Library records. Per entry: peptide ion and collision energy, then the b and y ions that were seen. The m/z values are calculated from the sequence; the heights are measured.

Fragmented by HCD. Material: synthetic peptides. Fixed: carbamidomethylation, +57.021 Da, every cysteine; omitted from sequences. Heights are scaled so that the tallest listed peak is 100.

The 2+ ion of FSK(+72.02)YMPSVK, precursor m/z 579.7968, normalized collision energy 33
147.11 16 [y1]
235.11 8 [b2]
246.18 10 [y2]
333.21 8 [y3]
365.17 1 [b5 2+]
430.27 100 [y4]
435.22 11 [b3]
462.75 11 [y7 2+]
506.26 4 [y8 2+]
561.31 34 [y5]
598.29 4 [b4]
724.37 64 [y6]
729.33 2 [b5]
924.49 27 [y7]
1011.52 29 [y8]

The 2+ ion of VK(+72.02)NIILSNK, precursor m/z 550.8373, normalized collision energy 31
147.11 100 [y1]
261.16 38 [y2]
300.19 79 [b2]
320.71 4 [b5 2+]
348.19 95 [y3]
414.23 52 [b3]
461.27 37 [y4]
501.30 17 [y8 2+]
527.32 30 [b4]
574.36 45 [y5]
640.40 9 [b5]
687.44 38 [y6]
753.49 8 [b6]
801.48 90 [y7]
1001.60 33 [y8]

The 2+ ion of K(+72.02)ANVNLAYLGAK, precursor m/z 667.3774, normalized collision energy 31
147.11 53 [y1]
218.15 15 [y2]
272.16 100 [b2]
275.17 61 [y3]
356.70 2 [b6 2+]
368.22 1 [y7 2+]
386.20 93 [b3]
388.26 69 [y4]
392.22 6 [b7 2+]
425.25 6 [y8 2+]
485.27 29 [b4]
530.30 2 [b9 2+]
551.32 52 [y5]
558.81 2 [b10 2+]
599.31 6 [b5]
622.36 64 [y6]
712.40 8 [b6]
735.44 35 [y7]
849.48 98 [y8]
948.55 45 [y9]
1059.58 1 [b9]
1062.59 87 [y10]
1116.60 5 [b10]
1133.63 39 [y11]

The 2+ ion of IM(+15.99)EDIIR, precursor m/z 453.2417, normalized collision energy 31
175.12 27 [y1]
261.13 15 [b2]
288.20 7 [y2]
390.17 2 [b3]
396.70 7 [y6 2+]
401.29 17 [y3]
505.20 3 [b4]
516.31 16 [y4]
645.36 100 [y5]
792.39 49 [y6]

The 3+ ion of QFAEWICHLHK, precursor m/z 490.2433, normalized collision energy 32
147.11 99 [y1]
267.66 9 [y4 2+]
276.13 9 [b2]
284.17 40 [y2]
347.68 4 [y5 2+]
397.26 27 [y3]
404.22 47 [y6 2+]
476.21 8 [b4]
497.26 57 [y7 2+]
534.31 26 [y4]
536.74 3 [b8 2+]
561.78 30 [y8 2+]
597.30 39 [y9 2+]
661.81 21 [b10 2+]
670.83 4 [y10 2+]
694.35 100 [y5]
807.43 38 [y6]
993.51 15 [y7]
1072.47 2 [b8]

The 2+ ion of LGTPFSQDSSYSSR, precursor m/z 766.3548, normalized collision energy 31
171.11 20 [b2]
175.12 15 [y1]
262.15 8 [y2]
272.16 18 [b3]
349.18 10 [y3]
369.21 1 [b4]
465.20 1 [y8 2+]
508.72 1 [y9 2+]
512.25 7 [y4]
516.28 2 [b5]
582.25 1 [y10 2+]
599.28 6 [y5]
603.31 1 [b6]
630.78 100 [y11 2+]
681.30 4 [y12 2+]
686.31 25 [y6]
801.34 31 [y7]
846.40 1 [b8]
929.40 22 [y8]
1016.43 86 [y9]
1163.50 33 [y10]
1260.55 35 [y11]
1361.60 1 [y12]
1418.62 3 [y13]

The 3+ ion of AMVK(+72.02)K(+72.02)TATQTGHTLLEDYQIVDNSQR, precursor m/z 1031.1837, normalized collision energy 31
175.12 70 [y1]
203.08 90 [b2]
302.15 27 [b3]
303.18 27 [y2]
390.21 12 [y3]
502.27 48 [b4]
504.25 22 [y4]
602.82 20 [b10 2+]
619.28 26 [y5]
702.39 32 [b5]
718.35 46 [y6]
740.36 31 [y12 2+]
750.38 8 [b13 2+]
803.43 16 [b6]
831.43 67 [y7]
874.47 6 [b7]
1109.54 71 [y19 2+]
1122.55 44 [y9]
1131.06 12 [b19 2+]
1145.06 26 [y20 2+]
1195.58 100 [y21 2+]
1237.58 17 [y10]
1295.64 73 [y22 2+]
1366.62 11 [y11]
1395.70 3 [y23 2+]
1445.23 42 [y24 2+]
1479.71 5 [y12]
1499.75 3 [b13]
1510.75 2 [y25 2+]
1592.79 11 [y13]
1887.92 7 [y16]

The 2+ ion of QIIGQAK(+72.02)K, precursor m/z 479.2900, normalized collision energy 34
147.11 18 [y1]
242.15 14 [b2]
273.67 1 [y4 2+]
302.18 1 [y5 2+]
347.23 36 [y2]
355.23 2 [b3]
358.72 4 [y6 2+]
418.27 33 [y3]
546.32 8 [y4]
603.35 100 [y5]
716.43 75 [y6]
811.47 2 [b7]
829.51 5 [y7]

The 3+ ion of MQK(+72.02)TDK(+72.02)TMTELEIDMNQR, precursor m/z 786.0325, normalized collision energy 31
175.12 84 [y1]
260.11 23 [b2]
303.18 11 [y2]
332.15 22 [y5 2+]
417.22 53 [y3]
438.71 16 [b6 2+]
453.21 11 [y7 2+]
460.22 28 [b3]
489.23 55 [b7 2+]
548.26 60 [y4]
561.27 27 [b4]
605.28 9 [b9 2+]
624.80 12 [y10 2+]
663.29 71 [y5]
676.30 9 [b5]
726.34 5 [b11 2+]
776.37 100 [y6]
847.40 17 [b13 2+]
876.41 15 [b6]
905.41 82 [y7]
948.94 3 [y15 2+]
977.46 63 [b7]
1018.50 58 [y8]
1091.49 4 [b17 2+]
1108.50 1 [b8]
1147.54 24 [y9]
1209.55 7 [b9]
1248.59 36 [y10]
1338.59 6 [b10]
1379.63 1 [y11]